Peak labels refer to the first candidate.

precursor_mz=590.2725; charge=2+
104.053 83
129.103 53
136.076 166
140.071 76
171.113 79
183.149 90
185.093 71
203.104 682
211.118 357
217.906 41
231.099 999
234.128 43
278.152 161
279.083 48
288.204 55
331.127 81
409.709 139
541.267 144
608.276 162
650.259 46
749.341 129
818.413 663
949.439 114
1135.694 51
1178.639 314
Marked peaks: 104.053 is imm. M, 129.103 is y1-18, 203.104 is a2, 231.099 is b2, 278.152 is y2, 331.127 is internal-SQD, 409.709 is y7^2, 541.267 is internal-PISQD, 608.276 is y5, 818.413 is y7, 949.439 is y8
Interpretation: TEMPISQDMK (good, 90%)
Modifications: none
Formula: C48H82N12O18S2
Calculated monoisotopic mass: 1178.5311 Da
Precursor error: -0.6 ppm
Intensity explained: 68%
Bonds covered: 4 of 9
Protein's organism: Bacillus subtilis
Precursor neutral mass: 1178.530 Da
Order not shown by the fragments: T1-E2, P4-I5, S6-D8, M9-K10

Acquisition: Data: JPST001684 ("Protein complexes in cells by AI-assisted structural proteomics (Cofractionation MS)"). The biological source of the sample is Bacillus subtilis subsp. subtilis str. 168. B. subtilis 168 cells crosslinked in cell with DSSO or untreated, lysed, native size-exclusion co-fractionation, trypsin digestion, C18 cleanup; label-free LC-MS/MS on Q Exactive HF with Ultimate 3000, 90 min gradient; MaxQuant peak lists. The sample: strain: 168. Peptides were generated by digestion with trypsin.